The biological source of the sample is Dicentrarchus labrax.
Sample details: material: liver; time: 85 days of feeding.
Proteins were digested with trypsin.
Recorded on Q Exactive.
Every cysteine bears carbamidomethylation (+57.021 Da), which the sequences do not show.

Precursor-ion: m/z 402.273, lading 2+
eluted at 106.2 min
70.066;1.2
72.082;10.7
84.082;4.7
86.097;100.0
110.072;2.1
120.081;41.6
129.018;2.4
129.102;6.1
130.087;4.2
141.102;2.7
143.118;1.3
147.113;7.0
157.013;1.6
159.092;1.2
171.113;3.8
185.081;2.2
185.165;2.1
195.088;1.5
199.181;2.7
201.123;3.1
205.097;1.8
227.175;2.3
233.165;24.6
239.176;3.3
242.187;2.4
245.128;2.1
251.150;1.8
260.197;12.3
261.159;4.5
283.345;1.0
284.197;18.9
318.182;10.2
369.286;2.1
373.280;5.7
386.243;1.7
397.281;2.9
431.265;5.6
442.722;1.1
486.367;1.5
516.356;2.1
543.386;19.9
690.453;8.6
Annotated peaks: 147.113 (y1 +K), 260.197 (y2 +I), 373.280 (y3 +L), 486.367 (y4 +L), 543.386 (y5 +G), 690.453 (y6 +F), 261.159 (b2 +LF), 318.182 (b3 +G), 431.265 (b4 +L), 129.102 (y1-H2O), 130.087 (y1-NH3), 242.187 (y2-H2O), 233.165 (a2), 143.118 (internal GL-CO), 171.113 (internal GL), 199.181 (internal LL-CO), 205.097 (internal FG), 227.175 (internal LL), 284.197 (internal GLL), 397.281 (internal GLLI), 84.082 (immonium K-NH3), 86.097 (immonium L/I), 120.081 (immonium F)
Likeliest peptide: LFGLLIK [99%]
Chemical formula: C41H70N8O8
Theoretical neutral mass: 802.5317 Da
Share of listed intensity explained: 86%
Bonds covered: 6 of 6
Measured neutral mass: 802.531 Da